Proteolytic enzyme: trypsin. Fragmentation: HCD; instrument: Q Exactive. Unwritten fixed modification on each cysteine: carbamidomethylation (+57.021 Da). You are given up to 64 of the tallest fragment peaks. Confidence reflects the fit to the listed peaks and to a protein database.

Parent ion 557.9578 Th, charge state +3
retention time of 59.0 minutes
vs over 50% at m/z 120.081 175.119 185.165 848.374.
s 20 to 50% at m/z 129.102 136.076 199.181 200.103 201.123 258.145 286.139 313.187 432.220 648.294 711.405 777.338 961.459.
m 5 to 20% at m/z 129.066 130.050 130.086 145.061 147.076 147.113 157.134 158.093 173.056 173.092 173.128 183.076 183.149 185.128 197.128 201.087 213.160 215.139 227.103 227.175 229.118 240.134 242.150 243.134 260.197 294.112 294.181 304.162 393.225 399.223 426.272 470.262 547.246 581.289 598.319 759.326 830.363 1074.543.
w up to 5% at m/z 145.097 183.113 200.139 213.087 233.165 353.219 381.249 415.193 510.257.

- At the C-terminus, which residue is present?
  R = arginine.

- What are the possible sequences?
  DGLLAQLIAETDQER
Confidence: 99%

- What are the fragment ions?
  - 145.061: a2
- 157.134: internal-LA-CO
- 158.093: y1-NH3
- 173.056: b2
- 173.092: internal-AE-CO
- 175.119: y1
- 183.076: internal-AE-H2O
- 185.128: internal-LA
- 199.181: internal-LL-CO
- 200.103: internal-AQ
- 201.087: internal-AE
- 227.175: internal-LL
- 242.150: internal-QL
- 258.145: a3
- 286.139: b3
- 304.162: y2
- 313.187: internal-LAQ
- 399.223: b4
- 415.193: y3-NH3
- 426.272: internal-LLAQ
- 432.220: y3
- 470.262: b5
- 547.246: y4
- 581.289: b6-NH3
- 598.319: b6
- 648.294: y5
- 711.405: b7
- 759.326: y6-H2O
- 777.338: y6
- 830.363: y7-H2O
- 848.374: y7
- 961.459: y8
- 1074.543: y9

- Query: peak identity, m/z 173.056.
  The peak at m/z 173.056 is b2: the first 2 residues (DG), charge 1+.

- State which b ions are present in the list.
  b2, b3, b4, b5, b6 and b7.

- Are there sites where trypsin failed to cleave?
  None were missed.